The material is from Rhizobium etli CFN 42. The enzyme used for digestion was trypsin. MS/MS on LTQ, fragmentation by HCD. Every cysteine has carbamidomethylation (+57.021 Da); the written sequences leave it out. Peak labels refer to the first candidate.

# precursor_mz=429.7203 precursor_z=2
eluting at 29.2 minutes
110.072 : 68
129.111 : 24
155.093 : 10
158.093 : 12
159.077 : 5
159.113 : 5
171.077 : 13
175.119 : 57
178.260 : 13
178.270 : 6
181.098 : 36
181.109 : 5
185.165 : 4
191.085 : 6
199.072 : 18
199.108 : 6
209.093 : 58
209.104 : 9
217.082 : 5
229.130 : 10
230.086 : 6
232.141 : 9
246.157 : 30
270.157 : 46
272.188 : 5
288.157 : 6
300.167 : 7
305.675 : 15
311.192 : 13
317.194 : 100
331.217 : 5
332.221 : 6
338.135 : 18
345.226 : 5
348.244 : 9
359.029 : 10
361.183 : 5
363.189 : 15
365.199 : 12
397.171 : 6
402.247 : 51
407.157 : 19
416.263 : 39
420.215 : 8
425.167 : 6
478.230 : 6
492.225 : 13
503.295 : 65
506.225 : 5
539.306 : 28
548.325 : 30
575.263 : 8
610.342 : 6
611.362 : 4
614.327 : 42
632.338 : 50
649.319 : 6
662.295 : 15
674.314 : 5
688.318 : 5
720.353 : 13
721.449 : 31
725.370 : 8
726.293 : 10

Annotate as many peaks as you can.
- y1, 175.12
- y2, 246.16
- y3, 317.19
- y4, 416.26
- y5, 503.30
- y6, 632.34
- y7++, 365.20
- y1-NH3, 158.09
- y2-NH3, 229.13
- y3-NH3, 300.17
- y6-H2O, 614.33
- b2-H2O, 209.09
- b3-H2O, 338.14
- b4-H2O, 425.17
- a2, 199.11
- internal-ES-H2O, 199.07
- internal-ES, 217.08

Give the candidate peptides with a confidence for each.
1. EPESVAAR | firm, 99%